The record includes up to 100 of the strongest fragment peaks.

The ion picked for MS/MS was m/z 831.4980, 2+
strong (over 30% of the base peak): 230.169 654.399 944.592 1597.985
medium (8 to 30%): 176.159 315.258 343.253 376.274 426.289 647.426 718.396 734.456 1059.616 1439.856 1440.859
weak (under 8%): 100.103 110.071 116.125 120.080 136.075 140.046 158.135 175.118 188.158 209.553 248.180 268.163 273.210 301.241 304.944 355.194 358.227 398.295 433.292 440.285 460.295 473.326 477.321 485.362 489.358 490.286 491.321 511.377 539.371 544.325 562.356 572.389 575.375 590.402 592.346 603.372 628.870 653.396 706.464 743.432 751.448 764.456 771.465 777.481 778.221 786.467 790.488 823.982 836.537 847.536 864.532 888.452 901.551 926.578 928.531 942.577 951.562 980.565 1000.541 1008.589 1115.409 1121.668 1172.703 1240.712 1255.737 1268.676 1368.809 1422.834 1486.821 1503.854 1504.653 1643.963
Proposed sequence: [TMT6plex]-LM[Oxidation]IDPISGLTK[TMT6plex] (99%)
Mods: a TMT 6/10/11-plex tag on the N-terminus, oxidation on M2 and a TMT 6/10/11-plex tag on K11
Elemental formula: C69[13C]8H134N14[15N]2O21S
Explained intensity: 58%
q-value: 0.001
Protein: RRM domain-containing protein (NEMVEDRAFT_v1g209974, A7SC28)
Order not fixed by the main ion series: none
Peak annotations: [(230.169, "cleaved tag"), (315.258, "a1"), (343.253, "b1"), (355.194, "internal-PISG"), (376.274, "y1"), (426.289, "b2-CH4SO"), (460.295, "y2-NH3"), (477.321, "y2"), (490.286, "b2"), (539.371, "b3-CH4SO"), (572.389, "y3-H2O"), (575.375, "a3"), (590.402, "y3"), (603.372, "b3"), (647.426, "y4"), (654.399, "b4-CH4SO"), (718.396, "b4"), (734.456, "y5"), (751.448, "b5-CH4SO"), (847.536, "y6"), (864.532, "b6-CH4SO"), (926.578, "y7-H2O"), (928.531, "b6"), (944.592, "y7"), (951.562, "b7-CH4SO"), (1008.589, "b8-CH4SO"), (1059.616, "y8"), (1121.668, "b9-CH4SO"), (1172.703, "y9"), (1255.737, "y10-CH4SO")]

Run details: The sample was obtained from Nematostella vectensis. The sample: material: decellularized mesoglea (extracellular matrix). The peptides come from proteins digested with trypsin. The measurements were made on Q Exactive.